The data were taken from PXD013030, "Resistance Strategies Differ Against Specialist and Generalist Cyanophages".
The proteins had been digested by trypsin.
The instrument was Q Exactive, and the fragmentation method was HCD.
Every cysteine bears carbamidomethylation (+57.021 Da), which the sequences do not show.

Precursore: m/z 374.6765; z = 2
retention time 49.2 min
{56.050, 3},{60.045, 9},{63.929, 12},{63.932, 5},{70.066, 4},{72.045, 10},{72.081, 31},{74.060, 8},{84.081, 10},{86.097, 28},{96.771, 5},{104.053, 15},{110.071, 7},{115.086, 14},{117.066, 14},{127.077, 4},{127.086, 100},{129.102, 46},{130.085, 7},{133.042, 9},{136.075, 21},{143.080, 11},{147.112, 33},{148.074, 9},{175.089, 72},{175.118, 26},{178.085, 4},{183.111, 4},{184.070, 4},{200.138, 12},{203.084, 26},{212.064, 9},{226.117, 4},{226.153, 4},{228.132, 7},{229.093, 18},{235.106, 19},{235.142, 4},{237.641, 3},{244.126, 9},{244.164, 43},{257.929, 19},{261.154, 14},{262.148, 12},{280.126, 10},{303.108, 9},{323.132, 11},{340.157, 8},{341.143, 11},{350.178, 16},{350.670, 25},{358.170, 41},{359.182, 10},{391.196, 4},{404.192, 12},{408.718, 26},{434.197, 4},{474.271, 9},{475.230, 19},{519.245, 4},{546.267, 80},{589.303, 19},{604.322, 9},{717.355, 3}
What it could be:
* AMAACPK 0.99
PTMs: only the fixed ones | Calculated mass: 747.3408 Da | Precursor mass error: -3.1 ppm | Explained intensity: 37% | Bond coverage: 5 of 6 | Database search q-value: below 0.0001 | Neutral mass: 747.338 Da
Fragment ions:
{56.050, 3} <unknown>,{60.045, 9} <unknown>,{63.929, 12} <unknown>,{63.932, 5} <unknown>,{70.066, 4} <P immonium>,{72.045, 10} <unknown>,{72.081, 31} <unknown>,{74.060, 8} <unknown>,{84.081, 10} <K-NH3 immonium>,{86.097, 28} <unknown>,{96.771, 5} <unknown>,{104.053, 15} <M immonium>,{110.071, 7} <unknown>,{115.086, 14} <unknown>,{117.066, 14} <unknown>,{127.077, 4} <unknown>,{127.086, 100} <unknown>,{129.102, 46} <y1-H2O>,{130.085, 7} <y1-NH3>,{133.042, 9} <C(cam) immonium>,{136.075, 21} <unknown>,{143.080, 11} <unknown>,{147.112, 33} <y1>,{148.074, 9} <unknown>,{175.089, 72} <a2>,{175.118, 26} <unknown>,{178.085, 4} <unknown>,{183.111, 4} <unknown>,{184.070, 4} <unknown>,{200.138, 12} <unknown>,{203.084, 26} <b2>,{212.064, 9} <unknown>,{226.117, 4} <unknown>,{226.153, 4} <y2-H2O>,{228.132, 7} <unknown>,{229.093, 18} <unknown>,{235.106, 19} <unknown>,{235.142, 4} <unknown>,{237.641, 3} <unknown>,{244.126, 9} <unknown>,{244.164, 43} <y2>,{257.929, 19} <unknown>,{261.154, 14} <unknown>,{262.148, 12} <unknown>,{280.126, 10} <unknown>,{303.108, 9} <int(AAC)>,{323.132, 11} <unknown>,{340.157, 8} <unknown>,{341.143, 11} <unknown>,{350.178, 16} <unknown>,{350.670, 25} <unknown>,{358.170, 41} <unknown>,{359.182, 10} <unknown>,{391.196, 4} <unknown>,{404.192, 12} <y3>,{408.718, 26} <unknown>,{434.197, 4} <unknown>,{474.271, 9} <unknown>,{475.230, 19} <y4>,{519.245, 4} <unknown>,{546.267, 80} <y5>,{589.303, 19} <unknown>,{604.322, 9} <unknown>,{717.355, 3} <unknown>